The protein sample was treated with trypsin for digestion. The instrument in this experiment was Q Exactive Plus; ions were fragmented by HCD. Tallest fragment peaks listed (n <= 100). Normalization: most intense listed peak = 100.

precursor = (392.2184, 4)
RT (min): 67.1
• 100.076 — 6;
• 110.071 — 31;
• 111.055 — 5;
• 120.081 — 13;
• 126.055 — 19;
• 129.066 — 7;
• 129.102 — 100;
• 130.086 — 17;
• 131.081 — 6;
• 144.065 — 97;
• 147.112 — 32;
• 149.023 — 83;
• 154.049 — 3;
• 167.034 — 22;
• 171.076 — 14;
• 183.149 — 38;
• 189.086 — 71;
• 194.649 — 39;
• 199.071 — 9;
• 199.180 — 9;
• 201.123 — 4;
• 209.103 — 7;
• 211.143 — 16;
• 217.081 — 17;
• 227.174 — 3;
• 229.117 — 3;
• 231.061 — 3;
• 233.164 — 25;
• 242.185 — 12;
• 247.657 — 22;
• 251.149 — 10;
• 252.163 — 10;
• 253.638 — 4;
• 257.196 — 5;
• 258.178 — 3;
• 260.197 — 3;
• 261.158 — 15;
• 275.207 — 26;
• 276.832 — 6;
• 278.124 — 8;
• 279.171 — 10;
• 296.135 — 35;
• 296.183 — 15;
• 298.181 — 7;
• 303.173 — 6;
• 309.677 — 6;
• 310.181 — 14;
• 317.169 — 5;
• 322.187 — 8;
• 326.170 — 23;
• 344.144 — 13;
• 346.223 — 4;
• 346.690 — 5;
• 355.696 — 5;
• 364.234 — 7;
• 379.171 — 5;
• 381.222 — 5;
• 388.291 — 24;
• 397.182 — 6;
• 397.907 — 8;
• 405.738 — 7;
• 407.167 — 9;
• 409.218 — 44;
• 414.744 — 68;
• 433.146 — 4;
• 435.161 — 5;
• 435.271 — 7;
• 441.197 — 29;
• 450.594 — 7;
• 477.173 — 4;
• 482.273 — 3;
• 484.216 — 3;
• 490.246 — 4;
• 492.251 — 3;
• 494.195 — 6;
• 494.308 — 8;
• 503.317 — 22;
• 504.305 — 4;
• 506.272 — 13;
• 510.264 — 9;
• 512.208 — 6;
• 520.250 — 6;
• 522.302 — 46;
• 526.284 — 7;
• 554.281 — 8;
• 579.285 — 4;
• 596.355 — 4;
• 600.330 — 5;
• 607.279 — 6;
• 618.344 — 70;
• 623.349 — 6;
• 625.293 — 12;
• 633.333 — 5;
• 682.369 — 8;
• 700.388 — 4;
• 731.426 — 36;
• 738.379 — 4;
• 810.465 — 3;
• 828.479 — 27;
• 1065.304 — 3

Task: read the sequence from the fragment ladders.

The neutral mass calculated from the precursor m/z 392.2184 and charge 4+ is 1564.844 Da.

Series: y; read from: C-terminus; start: water plus a proton (19.018):
y1 147.112: +128.094 = K
y2 275.207: +128.095 = K
y3 388.291: +113.084 = L/I
y4 503.317: +115.026 = D
y5 618.344: +115.027 = D
y6 731.426: +113.082 = L/I
y7 828.479: +97.053 = P
Difference between MH+ and the last y ion: 737.37 = a gap of unknown composition

The b ions, taken from the N-terminus, build up from a proton (1.007):
b2 217.081: +216.074 = a gap, perhaps D + T, or E + S
b ion 512.208: +295.127 = a gap of unknown composition
b ion 625.293: +113.085 = L/I
b ion 738.379: +113.086 = L/I

Together the steps give [216.074][295.127]LLPLDDLKK, with each open stretch written as its mass. Mass does not tell L from I, so L stands for either.

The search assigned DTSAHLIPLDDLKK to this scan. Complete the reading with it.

216.074: DT, 216.075 by calculation
295.127: SAH, 295.128 by calculation
Total: 1564.846 Da calculated, 1564.844 Da from the precursor.

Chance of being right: 99%
Annotated peaks: 129.102 (y1-H2O) | 189.086 (a2) | 618.344 (y5) | 414.744 (y7^2) | 409.218 (int(SAHL)) | 194.649 (y3^2) | 183.149 (int(IP-CO)) | 731.426 (y6) | 296.135 (int(SAH)) | 147.112 (y1) | 110.071 (imm(H)) | 441.197 (int(PLDD)) | 828.479 (y7) | 275.207 (y2) | 388.291 (y3) | 326.170 (int(PLD)) | 503.317 (y4) | 217.081 (b2) | 130.086 (y1-NH3) | 211.143 (int(IP)) | 344.144 (int(LDD)) | 625.293 (b6) | 242.185 (int(LK)) | 251.149 (int(HL)) | 252.163 (y4^2) | 199.071 (b2-H2O) | 199.180 (int(LI-CO)) | 554.281 (int(PLDDL)) | 397.907 (y10^3) | 278.124 (int(SAH-H2O)) | 322.187 (int(AHL)) | 405.738 (y7-H2O^2) | 209.103 (int(AH)) | 435.271 (int(AHLI)) | 450.594 (y12^3) | 364.234 (int(HLI)) | 512.208 (b5) | 494.195 (b5-H2O) | 309.677 (y5^2) | 607.279 (b6-H2O) | 276.832 (y7^3) | 397.182 (int(TSAH)) | 257.196 (y2-H2O) | 600.330 (y5-H2O) | 738.379 (b7) | 201.123 (int(LD-CO)) | 596.355 (y10^2) | 231.061 (int(DD)) | 810.465 (y7-H2O) | 227.174 (int(LI)) | 258.178 (y2-NH3) | 484.216 (a5) | 229.117 (int(LD))